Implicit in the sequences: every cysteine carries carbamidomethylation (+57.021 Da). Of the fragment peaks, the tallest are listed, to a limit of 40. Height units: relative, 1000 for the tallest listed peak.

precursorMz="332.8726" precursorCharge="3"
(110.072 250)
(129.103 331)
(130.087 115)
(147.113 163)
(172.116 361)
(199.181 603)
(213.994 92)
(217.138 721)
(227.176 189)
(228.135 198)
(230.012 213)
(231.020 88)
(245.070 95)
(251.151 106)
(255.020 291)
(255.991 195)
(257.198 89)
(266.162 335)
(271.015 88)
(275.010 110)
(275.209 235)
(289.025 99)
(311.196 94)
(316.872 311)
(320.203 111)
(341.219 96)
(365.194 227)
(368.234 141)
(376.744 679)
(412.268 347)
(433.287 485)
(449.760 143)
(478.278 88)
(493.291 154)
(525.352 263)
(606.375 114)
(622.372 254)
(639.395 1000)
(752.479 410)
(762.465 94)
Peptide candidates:
1. MLLNLHKK [secure, 99%]
Modified residues: none
Calculated mass: 995.5950 Da
Intensity explained: 76%
Bonds covered: 7 of 7
Stretches of unproven order: none
Matched peaks: H immonium at 110.07; y1-H2O at 129.10; y1-NH3 at 130.09; y1 at 147.11; int. LL-CO at 199.18; a2 at 217.14; int. LL at 227.18; int. LN at 228.14; int. LH at 251.15; y2-H2O at 257.20; int. HK at 266.16; y2 at 275.21; y5++ at 320.20; int. LLN at 341.22; int. NLH at 365.19; y6-NH3++ at 368.23; y6++ at 376.74; y3 at 412.27; y7++ at 433.29; int. LNLH at 478.28; int. NLHK at 493.29; y4 at 525.35; y5-NH3 at 622.37; y5 at 639.40; y6 at 752.48

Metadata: The sample was sourced from Homo sapiens. Protease used: trypsin. Fragmentation: HCD.